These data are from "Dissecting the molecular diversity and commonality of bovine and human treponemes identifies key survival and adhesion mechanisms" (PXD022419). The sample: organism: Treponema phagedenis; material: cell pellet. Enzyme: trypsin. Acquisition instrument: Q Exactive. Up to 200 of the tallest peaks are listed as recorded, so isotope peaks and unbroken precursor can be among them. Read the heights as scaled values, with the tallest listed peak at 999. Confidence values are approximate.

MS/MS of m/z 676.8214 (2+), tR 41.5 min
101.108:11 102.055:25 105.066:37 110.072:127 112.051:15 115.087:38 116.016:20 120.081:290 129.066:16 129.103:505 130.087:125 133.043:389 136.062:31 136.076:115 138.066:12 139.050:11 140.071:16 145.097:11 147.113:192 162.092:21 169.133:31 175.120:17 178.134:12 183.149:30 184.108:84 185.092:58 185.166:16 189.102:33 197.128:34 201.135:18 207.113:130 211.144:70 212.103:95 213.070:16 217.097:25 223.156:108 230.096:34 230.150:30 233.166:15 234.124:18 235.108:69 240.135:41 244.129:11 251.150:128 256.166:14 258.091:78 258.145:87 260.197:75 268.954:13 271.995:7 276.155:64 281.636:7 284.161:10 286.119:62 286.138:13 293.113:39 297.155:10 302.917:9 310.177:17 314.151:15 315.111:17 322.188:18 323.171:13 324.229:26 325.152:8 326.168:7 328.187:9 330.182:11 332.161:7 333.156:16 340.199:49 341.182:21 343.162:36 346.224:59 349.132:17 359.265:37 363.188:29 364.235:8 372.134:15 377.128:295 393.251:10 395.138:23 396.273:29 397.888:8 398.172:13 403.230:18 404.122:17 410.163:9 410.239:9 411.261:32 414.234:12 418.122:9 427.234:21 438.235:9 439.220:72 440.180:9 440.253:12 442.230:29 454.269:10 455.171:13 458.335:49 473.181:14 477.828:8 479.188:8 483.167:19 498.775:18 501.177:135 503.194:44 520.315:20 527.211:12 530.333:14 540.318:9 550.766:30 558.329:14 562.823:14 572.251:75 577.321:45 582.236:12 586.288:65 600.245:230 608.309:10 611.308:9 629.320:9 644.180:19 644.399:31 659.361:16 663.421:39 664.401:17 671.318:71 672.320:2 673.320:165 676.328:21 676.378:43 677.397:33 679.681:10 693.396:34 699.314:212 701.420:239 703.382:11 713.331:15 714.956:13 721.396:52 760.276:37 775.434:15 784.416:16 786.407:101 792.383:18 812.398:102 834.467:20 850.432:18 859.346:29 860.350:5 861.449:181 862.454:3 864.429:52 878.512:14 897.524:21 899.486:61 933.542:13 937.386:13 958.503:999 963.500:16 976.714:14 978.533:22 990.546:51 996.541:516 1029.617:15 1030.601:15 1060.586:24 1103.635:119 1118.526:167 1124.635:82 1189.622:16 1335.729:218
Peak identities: 958.503 y9+, 129.103 y1-H2O+, 133.043 imm C(cam), 377.128 b3-H2O+, 120.081 imm F, 701.420 y7+, 600.245 internal-PC[Carbamidomethyl]GGEV, 147.113 y1+, 861.449 y8+, 1118.526 y10+, 501.177 internal-PC[Carbamidomethyl]GGE, 207.113 a2+, 130.087 y1-NH3+, 260.197 y2+, 235.108 b2+, 458.335 y4+, 359.265 y3+, 343.162 internal-GGEV, 644.399 y6+, 550.766 y10-H2O++, 102.055 imm E, 217.097 b2-H2O+, 395.138 b3+, 315.111 internal-PC[Carbamidomethyl]G, 310.177 internal-EVV-H2O, 404.122 internal-C[Carbamidomethyl]GGE, 372.134 internal-PC[Carbamidomethyl]GG, 286.138 internal-GEV, 101.108 imm K, 328.187 internal-EVV, 418.122 internal-C[Carbamidomethyl]PC[Carbamidomethyl], 862.454 y8+ isotope
Top hit: FSC[Carbamidomethyl]PC[Carbamidomethyl]GGEVVLK
Conf.: 0.99
Theoretical neutral mass: 1351.6264 Da
Bonds covered: 9 of 11
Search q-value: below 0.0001
Measured neutral mass: 1351.628 Da
Probably co-isolated: QTKPLISFYEK (2+), giving 276.155 y2+, 439.220 y3+, 586.288 y4+, 673.320 y5+, 786.407 y6+, 899.486 y7+, 996.541 y8+, 1124.635 y9+